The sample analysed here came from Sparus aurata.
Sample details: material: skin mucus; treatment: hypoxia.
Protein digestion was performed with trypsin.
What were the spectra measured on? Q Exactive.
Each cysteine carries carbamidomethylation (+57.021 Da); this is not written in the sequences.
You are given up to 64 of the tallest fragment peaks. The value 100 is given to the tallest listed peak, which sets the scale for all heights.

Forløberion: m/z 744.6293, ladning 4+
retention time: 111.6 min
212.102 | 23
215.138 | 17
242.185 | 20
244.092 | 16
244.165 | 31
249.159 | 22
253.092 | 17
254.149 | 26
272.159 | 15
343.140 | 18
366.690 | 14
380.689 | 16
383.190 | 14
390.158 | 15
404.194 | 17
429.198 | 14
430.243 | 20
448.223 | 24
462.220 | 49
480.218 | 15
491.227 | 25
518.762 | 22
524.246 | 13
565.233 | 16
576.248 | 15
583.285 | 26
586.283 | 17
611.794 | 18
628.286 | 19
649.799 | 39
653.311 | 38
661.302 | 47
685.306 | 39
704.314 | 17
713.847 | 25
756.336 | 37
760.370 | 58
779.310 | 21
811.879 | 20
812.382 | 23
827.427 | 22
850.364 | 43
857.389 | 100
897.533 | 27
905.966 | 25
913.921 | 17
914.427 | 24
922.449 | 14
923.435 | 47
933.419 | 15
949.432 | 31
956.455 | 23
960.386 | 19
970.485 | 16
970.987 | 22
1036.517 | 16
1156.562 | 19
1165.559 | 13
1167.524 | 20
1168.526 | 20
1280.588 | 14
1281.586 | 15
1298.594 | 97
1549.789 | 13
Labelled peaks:
- 212.102: internal PN
- 215.138: internal TL
- 242.185: internal LK
- 244.165: y2
- 253.092: internal DH
- 254.149: b3-H2O
- 272.159: b3
- 343.140: internal PNM
- 380.689: b7++
- 404.194: y3
- 429.198: y8++
- 462.220: b8++
- 491.227: y4
- 518.762: b9++
- 524.246: b5
- 583.285: b10++
- 611.794: b11++
- 628.286: y5
- 649.799: y12++
- 653.311: b12-H2O++
- 661.302: b6
- 685.306: y6
- 713.847: y13++
- 756.336: y7
- 760.370: b7
- 857.389: y8
- 905.966: y17++
- 923.435: b8
- 956.455: y9
- 970.485: y18++
- 970.987: y18++ isotope
- 1036.517: b9
- 1165.559: b10
- 1280.588: y12-H2O
- 1281.586: y12-H2O isotope
- 1298.594: y12
- 1549.789: b14
Proposed sequence: ALSDHHVYLEGTLLKPNMVTAGHSCPK
Match confidence: firm
Chemical formula: C130H207N37O39S2
Precursor error: +2.9 ppm
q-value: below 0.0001
Source protein: Fructose-bisphosphate aldolase (ALDOA, A0A671VEZ0)
Residues: 216-242
Organism: Sparus aurata
Observed mass: 2974.488 Da
Order taken from the database: A1-S3, D4-H5, T12-L14, P16-M18, P26-K27